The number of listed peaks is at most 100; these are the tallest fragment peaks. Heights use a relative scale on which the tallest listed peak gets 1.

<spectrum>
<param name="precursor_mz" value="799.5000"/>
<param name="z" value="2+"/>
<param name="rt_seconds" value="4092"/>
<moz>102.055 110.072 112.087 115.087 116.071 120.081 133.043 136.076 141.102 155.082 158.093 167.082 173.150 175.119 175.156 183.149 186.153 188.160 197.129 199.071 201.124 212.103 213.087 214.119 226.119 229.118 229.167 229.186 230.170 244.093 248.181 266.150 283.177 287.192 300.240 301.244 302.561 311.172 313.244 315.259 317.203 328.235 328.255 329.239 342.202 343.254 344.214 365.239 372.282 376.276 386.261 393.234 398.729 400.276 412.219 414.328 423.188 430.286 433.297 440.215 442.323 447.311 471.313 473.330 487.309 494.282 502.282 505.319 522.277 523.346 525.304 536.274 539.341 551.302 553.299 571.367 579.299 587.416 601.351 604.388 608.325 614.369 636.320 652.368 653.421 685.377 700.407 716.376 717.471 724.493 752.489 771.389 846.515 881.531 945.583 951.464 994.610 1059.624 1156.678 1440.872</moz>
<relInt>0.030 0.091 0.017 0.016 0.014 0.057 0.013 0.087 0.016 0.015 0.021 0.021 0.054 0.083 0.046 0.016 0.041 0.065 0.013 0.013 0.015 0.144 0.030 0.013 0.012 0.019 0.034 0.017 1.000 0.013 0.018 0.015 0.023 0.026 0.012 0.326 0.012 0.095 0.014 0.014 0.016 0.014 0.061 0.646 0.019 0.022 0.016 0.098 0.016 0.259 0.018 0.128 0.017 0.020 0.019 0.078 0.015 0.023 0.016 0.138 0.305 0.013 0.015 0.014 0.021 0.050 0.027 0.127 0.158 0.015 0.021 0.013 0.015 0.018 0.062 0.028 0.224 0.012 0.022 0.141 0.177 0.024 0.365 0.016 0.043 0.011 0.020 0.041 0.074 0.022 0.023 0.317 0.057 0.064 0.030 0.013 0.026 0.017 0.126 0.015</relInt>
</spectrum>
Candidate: [TMT6plex]-VIPNVEIVEK[TMT6plex]
Confidence: 99%
Next best: none found
Molecular formula: C68[13C]8H130N14[15N]2O20; Calculated mass: 1596.9856 Da; Cleavages seen: 9 of 9; Protein match: Titin (Ttn, A2ASS6); Residues: 22550-22559; Specificity: one end was not made by the enzyme; Order not fixed by the main ion series: none
Marked peaks: 102.055 immonium E, 230.170 intact tag, 301.244 a_1, 311.172 int. PNV, 329.239 b_1, 342.202 int. VEI, 376.276 y_1, 414.328 a_2, 440.215 int. PNVE, 442.323 b_2, 487.309 y_2-18, 505.319 y_2, 553.299 int. PNVEI, 604.388 y_3, 652.368 int. PNVEIV, 653.421 b_4, 717.471 y_4, 724.493 a_5, 752.489 b_5, 846.515 y_5, 881.531 b_6, 945.583 y_6, 994.610 b_7, 1059.624 y_7, 1156.678 y_8

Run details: The sample under study is from Mus musculus. Sample details: material: skeletal muscle. Protease: trypsin. The instrument was Q Exactive HF.